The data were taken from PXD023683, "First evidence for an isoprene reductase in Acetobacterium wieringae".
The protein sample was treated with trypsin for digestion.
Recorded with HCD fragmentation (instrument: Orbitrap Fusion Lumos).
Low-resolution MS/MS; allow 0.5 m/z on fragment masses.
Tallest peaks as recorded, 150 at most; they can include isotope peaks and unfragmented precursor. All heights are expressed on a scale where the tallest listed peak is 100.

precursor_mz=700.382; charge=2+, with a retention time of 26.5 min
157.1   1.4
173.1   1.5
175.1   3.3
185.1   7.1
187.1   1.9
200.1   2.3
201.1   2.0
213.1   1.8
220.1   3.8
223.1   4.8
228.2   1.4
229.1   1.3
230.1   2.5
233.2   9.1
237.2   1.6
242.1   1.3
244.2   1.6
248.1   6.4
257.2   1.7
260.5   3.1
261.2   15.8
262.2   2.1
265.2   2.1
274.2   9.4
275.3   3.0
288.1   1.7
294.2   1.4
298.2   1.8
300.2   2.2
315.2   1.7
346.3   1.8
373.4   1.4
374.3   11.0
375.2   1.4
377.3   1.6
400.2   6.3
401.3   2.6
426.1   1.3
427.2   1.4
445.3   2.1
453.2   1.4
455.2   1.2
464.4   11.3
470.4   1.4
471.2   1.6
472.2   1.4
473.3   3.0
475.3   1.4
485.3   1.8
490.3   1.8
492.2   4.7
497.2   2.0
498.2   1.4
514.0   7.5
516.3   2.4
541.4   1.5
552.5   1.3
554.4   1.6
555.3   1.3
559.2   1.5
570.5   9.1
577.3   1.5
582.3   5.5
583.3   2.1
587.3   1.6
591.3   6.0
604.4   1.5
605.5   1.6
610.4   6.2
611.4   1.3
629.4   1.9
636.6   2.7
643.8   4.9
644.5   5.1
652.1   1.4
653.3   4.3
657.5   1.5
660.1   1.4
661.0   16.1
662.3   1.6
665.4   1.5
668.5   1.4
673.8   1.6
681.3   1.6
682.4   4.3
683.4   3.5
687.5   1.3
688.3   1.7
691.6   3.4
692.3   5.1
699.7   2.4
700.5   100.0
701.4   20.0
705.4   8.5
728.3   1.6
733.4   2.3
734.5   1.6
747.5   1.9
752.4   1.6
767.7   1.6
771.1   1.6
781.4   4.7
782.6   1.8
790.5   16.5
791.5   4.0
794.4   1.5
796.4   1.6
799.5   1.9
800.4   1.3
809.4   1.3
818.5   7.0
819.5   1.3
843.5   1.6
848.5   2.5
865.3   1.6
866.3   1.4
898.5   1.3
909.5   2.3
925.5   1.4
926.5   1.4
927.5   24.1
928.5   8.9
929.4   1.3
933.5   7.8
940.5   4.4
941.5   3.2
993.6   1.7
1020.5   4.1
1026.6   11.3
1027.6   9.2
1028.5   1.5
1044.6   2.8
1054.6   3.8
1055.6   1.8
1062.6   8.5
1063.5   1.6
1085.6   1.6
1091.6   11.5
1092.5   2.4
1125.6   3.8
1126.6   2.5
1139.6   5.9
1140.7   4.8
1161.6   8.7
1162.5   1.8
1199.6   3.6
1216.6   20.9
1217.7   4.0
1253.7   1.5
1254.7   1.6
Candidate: IFLVHGEEEAKK
Certainty: 0.99
PTMs: none; Molecular formula: C64H102N16O19; Monoisotopic mass: 1398.7507 Da; Matched intensity: 31%; Cleavages seen: 10 of 11; Observed mass: 1398.749 Da; Stretches of unproven order: I1-F2
Interpreted peaks:
275.3 y2
475.3 y4
604.4 y5
733.4 y6
790.5 y7
927.5 y8
464.4 y8(2+)
1026.6 y9
514.0 y9(2+)
1139.6 y10
570.5 y10(2+)
261.2 b2
374.3 b3
473.3 b4
610.4 b5
796.4 b7
925.5 b8
1054.6 b9
1125.6 b10
1253.7 b11
257.2 y2-H2O
587.3 y5-NH3
909.5 y8-H2O
233.2 a2
445.3 a4
582.3 a5
691.6 precursor-H2O(2+)
375.2 b3 isotope
611.4 b5 isotope
791.5 y7 isotope
928.5 y8 isotope
1027.6 y9 isotope
1055.6 b9 isotope
1126.6 b10 isotope
1140.7 y10 isotope